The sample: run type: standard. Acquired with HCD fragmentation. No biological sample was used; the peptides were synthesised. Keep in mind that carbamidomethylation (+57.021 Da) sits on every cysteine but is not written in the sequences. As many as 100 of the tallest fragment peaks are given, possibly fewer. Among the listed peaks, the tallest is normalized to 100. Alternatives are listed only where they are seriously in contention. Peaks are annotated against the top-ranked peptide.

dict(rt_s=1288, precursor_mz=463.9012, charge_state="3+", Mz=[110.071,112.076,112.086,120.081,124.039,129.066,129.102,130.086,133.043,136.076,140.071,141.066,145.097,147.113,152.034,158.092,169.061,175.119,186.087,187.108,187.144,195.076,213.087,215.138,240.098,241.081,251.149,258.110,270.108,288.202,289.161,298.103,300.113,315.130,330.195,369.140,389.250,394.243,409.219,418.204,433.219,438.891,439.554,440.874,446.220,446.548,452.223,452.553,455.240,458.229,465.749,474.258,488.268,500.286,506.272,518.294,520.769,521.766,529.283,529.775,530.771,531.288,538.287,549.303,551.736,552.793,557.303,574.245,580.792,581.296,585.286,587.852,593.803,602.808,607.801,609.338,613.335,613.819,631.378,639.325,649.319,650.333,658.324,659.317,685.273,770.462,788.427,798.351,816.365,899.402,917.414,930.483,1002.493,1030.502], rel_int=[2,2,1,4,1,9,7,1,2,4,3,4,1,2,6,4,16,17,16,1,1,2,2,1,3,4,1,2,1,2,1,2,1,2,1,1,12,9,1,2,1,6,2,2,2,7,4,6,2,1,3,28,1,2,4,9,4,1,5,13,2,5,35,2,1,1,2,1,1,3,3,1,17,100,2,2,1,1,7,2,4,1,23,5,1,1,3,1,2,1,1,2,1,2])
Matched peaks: [(112.086, "imm(R-NH3)"), (133.043, "imm(C(cam))"), (158.092, "a2"), (169.061, "b2-NH3"), (175.119, "y1"), (186.087, "b2"), (187.144, "internal TI-CO"), (215.138, "internal TI"), (240.098, "internal QE-H2O"), (258.110, "internal QE"), (288.202, "y2"), (298.103, "b3-NH3"), (315.130, "b3"), (389.250, "y3"), (394.243, "y6^2"), (458.229, "p-NH3^3"), (465.749, "y7-NH3^2"), (474.258, "y7^2"), (500.286, "y4-H2O"), (518.294, "y4"), (529.283, "y8-H2O^2"), (529.775, "y8-NH3^2"), (538.287, "y8^2"), (593.803, "y9-H2O^2"), (602.808, "y9^2"), (631.378, "y5"), (658.324, "y10-NH3^2"), (930.483, "y7-NH3")]
First choice: GQEQCRLETIR, probability 0.99
Precursor neutral mass: 1388.682 Da; Order not shown by the fragments: G1-Q2